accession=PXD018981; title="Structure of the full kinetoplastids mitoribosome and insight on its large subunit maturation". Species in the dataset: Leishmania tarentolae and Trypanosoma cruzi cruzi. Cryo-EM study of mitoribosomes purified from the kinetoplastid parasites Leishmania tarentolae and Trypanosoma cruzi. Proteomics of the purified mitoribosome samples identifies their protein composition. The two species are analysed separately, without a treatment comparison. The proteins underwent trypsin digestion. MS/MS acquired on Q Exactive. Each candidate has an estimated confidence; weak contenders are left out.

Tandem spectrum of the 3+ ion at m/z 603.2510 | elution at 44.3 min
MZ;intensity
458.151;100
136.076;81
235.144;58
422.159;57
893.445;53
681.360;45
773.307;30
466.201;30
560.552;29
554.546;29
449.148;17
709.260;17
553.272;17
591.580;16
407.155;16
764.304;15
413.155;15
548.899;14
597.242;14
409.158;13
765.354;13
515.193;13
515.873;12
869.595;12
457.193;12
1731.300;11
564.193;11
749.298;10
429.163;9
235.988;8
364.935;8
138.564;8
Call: YVGHSMSDPDSQYRK + a calcium ion in place of two protons (+37.947 Da) (site open)
How sure: low
Next best: none in contention
Matched peaks:
- 681.360: y5
- 893.445: y7
- 773.307: y13 2+
- 515.873: y13 3+
- 548.899: y14 3+
- 458.151: b8 2+
- 564.193: b10 2+
- 515.193: y8-NH3 2+
- 764.304: y13-H2O 2+
- 449.148: b8-H2O 2+
- 235.144: a2
- 597.242: precursor-H2O 3+
- 136.076: Imm-Y